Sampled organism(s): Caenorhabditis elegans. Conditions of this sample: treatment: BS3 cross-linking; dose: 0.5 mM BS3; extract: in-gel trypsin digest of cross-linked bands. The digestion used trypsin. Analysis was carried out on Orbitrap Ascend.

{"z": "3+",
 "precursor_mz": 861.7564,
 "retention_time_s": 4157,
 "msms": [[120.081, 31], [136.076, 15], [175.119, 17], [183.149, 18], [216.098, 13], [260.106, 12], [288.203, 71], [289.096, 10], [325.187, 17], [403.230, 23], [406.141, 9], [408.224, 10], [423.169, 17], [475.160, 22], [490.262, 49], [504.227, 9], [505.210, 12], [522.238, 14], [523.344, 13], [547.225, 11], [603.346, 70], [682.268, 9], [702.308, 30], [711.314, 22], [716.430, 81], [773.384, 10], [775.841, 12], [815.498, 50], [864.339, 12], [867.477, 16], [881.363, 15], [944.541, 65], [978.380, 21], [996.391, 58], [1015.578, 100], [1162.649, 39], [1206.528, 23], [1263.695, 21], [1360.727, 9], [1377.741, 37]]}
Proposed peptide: QMYVC(cam)QADPINTFAEVLISDLR (high)
Formula: C113H179N29O36S2 | Calculated monoisotopic mass: 2582.2509 Da | Matched intensity: 86% | Cleavages seen: 18 of 21 | Protein: Condensin complex subunit capg-1 (capg-1, G5EFJ4) | Measured neutral mass: 2582.247 Da | Order not fixed by the main ion series: Q1-M2, Q6-A7, P9-I10
Peaks accounted for:
imm F 120.081
imm Y 136.076
y1 175.119
NT internal 216.098
b2 260.106
y2 288.203
C(cam)Q internal 289.096
PIN internal 325.187
y3 403.230
b3-17 406.141
b3 423.169
C(cam)QAD internal 475.160
y4 490.262
b4-18 504.227
b4-17 505.210
b4 522.238
y5 603.346
b5 682.268
y6 716.430
y7 815.498
b7-17 864.339
b7 881.363
y8 944.541
b8-18 978.380
b8 996.391
y9 1015.578
y10 1162.649
b10 1206.528
y11 1263.695
y12 1377.741